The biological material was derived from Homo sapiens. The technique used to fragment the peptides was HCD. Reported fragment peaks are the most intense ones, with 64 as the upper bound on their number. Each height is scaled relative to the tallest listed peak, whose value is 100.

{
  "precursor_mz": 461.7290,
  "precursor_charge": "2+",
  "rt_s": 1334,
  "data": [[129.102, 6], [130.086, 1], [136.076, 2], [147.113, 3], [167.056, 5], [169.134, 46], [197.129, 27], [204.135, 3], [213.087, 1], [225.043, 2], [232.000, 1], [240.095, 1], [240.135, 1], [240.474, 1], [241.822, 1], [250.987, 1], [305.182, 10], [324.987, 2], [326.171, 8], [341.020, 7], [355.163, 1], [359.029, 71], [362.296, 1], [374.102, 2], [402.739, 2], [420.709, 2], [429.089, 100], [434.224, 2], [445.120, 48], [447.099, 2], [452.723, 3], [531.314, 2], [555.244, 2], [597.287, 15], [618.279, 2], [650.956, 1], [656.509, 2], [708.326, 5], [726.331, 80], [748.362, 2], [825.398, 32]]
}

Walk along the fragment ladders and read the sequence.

Taking the precursor at m/z 461.7290 with its charge of 2+, we get a neutral mass of 921.443 Da.

Take water plus a proton (19.018) as the start and read the y series from the C-terminus:
y1 147.113: +128.095 = K
y2 204.135: +57.022 = G
y3 305.182: +101.047 = T
y4 434.224: +129.042 = E
y5 597.287: +163.063 = Y
y6 726.331: +129.044 = E
y7 825.398: +99.067 = V
Subtracting the last y ion from MH+: 97.05 = P

Reading from the N-terminal end, the b series starts at a proton (1.007):
b2 197.129: +196.122 = maybe P + V; order not shown
b3 326.171: +129.042 = E
b5 618.279: +292.108 = maybe E + Y; order not shown
MH+ minus water minus the last b ion: 286.16 = unidentified residues

The spectrum matches PVEYETGK, whose calculated mass is 921.444 Da.

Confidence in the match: confident
Assignments: 147.113: y1, 204.135: y2, 305.182: y3, 434.224: y4, 597.287: y5, 726.331: y6, 825.398: y7, 197.129: b2, 326.171: b3, 618.279: b5, 129.102: y1-H2O, 130.086: y1-NH3, 708.326: y6-H2O, 169.134: a2, 452.723: prec-H2O++, 136.076: immonium Y